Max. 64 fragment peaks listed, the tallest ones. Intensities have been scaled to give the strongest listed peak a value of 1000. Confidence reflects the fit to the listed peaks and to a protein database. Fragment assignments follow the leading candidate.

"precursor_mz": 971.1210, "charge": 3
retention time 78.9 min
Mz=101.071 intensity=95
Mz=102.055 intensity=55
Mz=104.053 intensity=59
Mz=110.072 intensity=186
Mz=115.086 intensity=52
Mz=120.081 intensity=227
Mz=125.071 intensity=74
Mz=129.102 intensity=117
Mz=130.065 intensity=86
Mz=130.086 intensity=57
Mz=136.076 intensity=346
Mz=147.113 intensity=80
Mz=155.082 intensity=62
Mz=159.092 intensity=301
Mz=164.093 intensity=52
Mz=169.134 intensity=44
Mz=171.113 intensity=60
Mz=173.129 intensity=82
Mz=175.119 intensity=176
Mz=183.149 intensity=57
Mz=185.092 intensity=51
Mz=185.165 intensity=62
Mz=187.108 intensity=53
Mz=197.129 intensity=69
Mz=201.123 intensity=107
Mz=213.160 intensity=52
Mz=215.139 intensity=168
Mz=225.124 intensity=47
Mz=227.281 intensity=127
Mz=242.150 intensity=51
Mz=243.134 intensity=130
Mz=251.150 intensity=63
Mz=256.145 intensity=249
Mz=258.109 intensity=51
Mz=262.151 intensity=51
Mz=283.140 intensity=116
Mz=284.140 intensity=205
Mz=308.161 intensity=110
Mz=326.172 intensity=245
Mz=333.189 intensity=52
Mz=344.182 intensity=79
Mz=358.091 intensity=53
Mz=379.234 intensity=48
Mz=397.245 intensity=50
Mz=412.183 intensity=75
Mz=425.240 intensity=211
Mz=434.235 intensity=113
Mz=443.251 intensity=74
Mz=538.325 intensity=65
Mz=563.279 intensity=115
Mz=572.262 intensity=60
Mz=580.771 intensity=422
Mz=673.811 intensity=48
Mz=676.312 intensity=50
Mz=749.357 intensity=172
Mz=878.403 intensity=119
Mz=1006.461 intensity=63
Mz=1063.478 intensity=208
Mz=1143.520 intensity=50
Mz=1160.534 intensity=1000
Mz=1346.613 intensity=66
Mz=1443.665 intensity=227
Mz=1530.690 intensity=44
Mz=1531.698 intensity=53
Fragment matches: 101.071: Q immonium | 102.055: a1 | 104.053: M immonium | 136.076: Y immonium | 155.082: internal PG | 159.092: W immonium | 171.113: internal IG | 173.129: internal TV-CO | 175.119: y1 | 185.092: internal SP | 185.165: internal VI-CO | 201.123: internal TV | 213.160: internal VI | 215.139: a2 | 225.124: b2-H2O | 243.134: b2 | 256.145: internal PW-CO | 258.109: internal QE | 262.151: y2 | 283.140: internal PGQ | 284.140: internal PW | 326.172: b3-H2O | 333.189: y3 | 344.182: b3 | 412.183: internal PGQE | 425.240: b4-H2O | 434.235: y4 | 443.251: b4 | 538.325: b5-H2O | 563.279: y5 | 572.262: y10-NH3++ | 580.771: y10++ | 673.811: y11++ | 749.357: y6 | 878.403: y7 | 1006.461: y8 | 1063.478: y9 | 1160.534: y10 | 1346.613: y11 | 1443.665: y12 | 1530.690: y13 | 1531.698: y13 isotope
Proposed peptide: ELTVIGSWMNYSSPWPGQEWETASR
Estimated confidence: high, 99%
Modified residues: none | Chemical formula: C131H187N33O41S | Theoretical neutral mass: 2910.3283 Da | Backbone bonds with an ion: 16 of 24 | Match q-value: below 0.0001 | Measured neutral mass: 2910.341 Da

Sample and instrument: Protein digestion was performed with trypsin. The experiment used HCD for fragmentation.